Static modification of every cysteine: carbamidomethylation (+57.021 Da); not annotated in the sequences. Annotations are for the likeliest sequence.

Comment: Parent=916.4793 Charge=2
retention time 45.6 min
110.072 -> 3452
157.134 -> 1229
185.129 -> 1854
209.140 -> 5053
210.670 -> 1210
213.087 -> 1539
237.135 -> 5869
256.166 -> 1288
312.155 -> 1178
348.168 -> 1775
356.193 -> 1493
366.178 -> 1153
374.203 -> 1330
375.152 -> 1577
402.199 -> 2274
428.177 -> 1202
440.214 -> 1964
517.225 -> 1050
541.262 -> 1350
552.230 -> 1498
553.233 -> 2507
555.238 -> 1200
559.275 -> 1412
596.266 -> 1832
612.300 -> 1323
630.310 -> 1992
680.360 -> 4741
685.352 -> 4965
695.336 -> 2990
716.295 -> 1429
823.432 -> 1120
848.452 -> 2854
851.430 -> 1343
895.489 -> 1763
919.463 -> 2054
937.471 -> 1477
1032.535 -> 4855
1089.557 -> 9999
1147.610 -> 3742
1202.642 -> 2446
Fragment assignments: [(374.20, "y3 +QNI"), (685.35, "y6 +PDV"), (895.49, "y8 +PL"), (237.14, "b2 +HV"), (366.18, "b3 +E"), (596.27, "b5 +TE"), (695.34, "b6 +V"), (823.43, "b7 +K"), (937.47, "b8 +N"), (1147.61, "b10 +PL"), (356.19, "y3-18"), (348.17, "b3-18"), (919.46, "b8-18"), (209.14, "a2"), (213.09, "int. PD"), (312.16, "int. PDV"), (440.21, "int. PDVQ"), (110.07, "H immonium")]
Shortlist:
#1 HVETEVKNPLPDVQNI	0.99
PTMs: none; Theoretical neutral mass: 1830.9476 Da; Error: -1.9 ppm; Matched intensity: 47%; Cleavages seen: 8 of 15; Protein: Microtubule-associated protein futsch-like (LOC116298974, A0A6P8ICI1); Termini: one end was not made by the enzyme; Stretches of unproven order: H1-V2, T4-E5, P9-L10, P11-V13, Q14-I16

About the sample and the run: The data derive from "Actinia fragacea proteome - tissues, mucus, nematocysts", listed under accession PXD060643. The sample originates from Actinia fragacea. Sample conditions: extract: SDT buffer protein extract, trypsin digest. The digest was prepared with trypsin. Acquisition details: instrument Q Exactive HF, fragmentation HCD.